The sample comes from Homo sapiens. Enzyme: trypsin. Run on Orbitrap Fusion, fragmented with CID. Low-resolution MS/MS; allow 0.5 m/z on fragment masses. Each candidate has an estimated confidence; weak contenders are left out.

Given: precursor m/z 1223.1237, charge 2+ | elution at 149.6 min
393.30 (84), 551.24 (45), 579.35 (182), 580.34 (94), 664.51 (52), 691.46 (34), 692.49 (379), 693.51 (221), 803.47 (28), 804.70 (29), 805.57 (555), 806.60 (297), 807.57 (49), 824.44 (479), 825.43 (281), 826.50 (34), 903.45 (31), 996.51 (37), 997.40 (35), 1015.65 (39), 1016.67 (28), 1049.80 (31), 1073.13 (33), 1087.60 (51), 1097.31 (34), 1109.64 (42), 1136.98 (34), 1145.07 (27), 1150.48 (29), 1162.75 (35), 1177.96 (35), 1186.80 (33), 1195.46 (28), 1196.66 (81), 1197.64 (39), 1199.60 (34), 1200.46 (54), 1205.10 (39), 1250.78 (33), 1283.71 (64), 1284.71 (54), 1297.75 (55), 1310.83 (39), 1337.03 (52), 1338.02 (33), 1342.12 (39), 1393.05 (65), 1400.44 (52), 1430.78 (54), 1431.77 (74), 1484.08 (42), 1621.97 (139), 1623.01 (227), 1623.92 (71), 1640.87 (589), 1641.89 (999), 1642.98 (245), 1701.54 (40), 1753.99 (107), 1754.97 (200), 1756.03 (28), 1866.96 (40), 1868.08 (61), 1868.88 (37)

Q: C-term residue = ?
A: R, arginine.

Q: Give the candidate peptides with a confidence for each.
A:
* (+229.16)-YWLLPIFSSLGDGC(+57.02)SFPTR (prob. 99%)

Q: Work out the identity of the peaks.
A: 393.30 -> b1 | 579.35 -> b2 | 664.51 -> a3 | 692.49 -> b3 | 693.51 -> b3 iso1 | 805.57 -> b4 | 806.60 -> b4 iso1 | 824.44 -> y7 | 825.43 -> y7 iso1 | 996.51 -> y9 | 1015.65 -> b6 | 1016.67 -> b6 iso1 | 1109.64 -> y10 | 1162.75 -> b7 | 1196.66 -> y11 | 1197.64 -> y11 iso1 | 1283.71 -> y12 | 1284.71 -> y12 iso1 | 1430.78 -> y13 | 1621.97 -> b12 | 1640.87 -> y15 | 1753.99 -> y16 | 1866.96 -> y17

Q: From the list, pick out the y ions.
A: y7, y9, y10, y11, y12, y13, y15, y16 and y17.